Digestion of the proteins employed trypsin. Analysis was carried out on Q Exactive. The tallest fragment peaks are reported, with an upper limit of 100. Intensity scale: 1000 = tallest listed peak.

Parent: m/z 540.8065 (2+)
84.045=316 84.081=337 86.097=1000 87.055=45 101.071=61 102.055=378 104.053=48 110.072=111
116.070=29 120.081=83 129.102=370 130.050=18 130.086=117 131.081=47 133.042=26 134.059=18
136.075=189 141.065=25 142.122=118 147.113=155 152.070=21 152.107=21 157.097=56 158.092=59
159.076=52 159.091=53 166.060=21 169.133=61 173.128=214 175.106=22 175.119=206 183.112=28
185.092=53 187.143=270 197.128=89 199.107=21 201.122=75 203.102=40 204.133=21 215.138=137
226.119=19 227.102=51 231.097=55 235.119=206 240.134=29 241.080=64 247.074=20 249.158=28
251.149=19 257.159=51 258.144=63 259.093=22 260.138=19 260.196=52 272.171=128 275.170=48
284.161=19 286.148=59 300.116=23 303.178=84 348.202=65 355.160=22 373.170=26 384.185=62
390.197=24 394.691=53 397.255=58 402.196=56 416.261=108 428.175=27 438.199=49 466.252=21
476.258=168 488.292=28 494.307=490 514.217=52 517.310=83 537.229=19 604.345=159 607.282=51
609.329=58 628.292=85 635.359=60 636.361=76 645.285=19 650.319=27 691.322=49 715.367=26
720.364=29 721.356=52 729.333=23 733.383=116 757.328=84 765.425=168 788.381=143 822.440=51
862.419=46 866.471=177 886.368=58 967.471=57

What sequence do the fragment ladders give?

For the precursor at m/z 540.8065 in charge state 2+, the neutral mass is 1079.598 Da.

Start at 19.018 (water plus a proton) and follow the y series from the C-terminus:
y1 147.113: +128.095 = K
y2 260.196: +113.083 = L/I
y3 397.255: +137.059 = H
y4 494.307: +97.052 = P
y5 609.329: +115.022 = D
y(n) 765.425: +156.096 = tentatively R, or G + V, order unknown
y(n) 866.471: +101.046 = T
What remains between the final y ion and the whole peptide (MH+)? 214.13 = tentatively L/I + T, order unknown

Sequence with mass gaps: (214.13 Da)T(156.096 Da)DPHLK. Mass does not tell L from I, so L stands for either.

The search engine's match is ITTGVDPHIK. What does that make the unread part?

214.13 = IT (calculated 214.132)
156.096 = GV (calculated 156.090)
The whole peptide comes to 1079.598 Da, against 1079.598 measured.

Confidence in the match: confident, 99%
Marked peaks: 86.10 is imm. L/I | 494.31 is y4 | 129.10 is y1-H2O | 84.08 is imm. K-NH3 | 187.14 is a2 | 866.47 is y8 | 765.43 is y7 | 147.11 is y1 | 215.14 is b2 | 130.09 is y1-NH3 | 110.07 is imm. H | 197.13 is b2-H2O | 348.20 is PHI internal | 258.14 is TGV internal | 609.33 is y5 | 397.26 is y3 | 260.20 is y2 | 240.13 is TGV-H2O internal | 373.17 is TGVD internal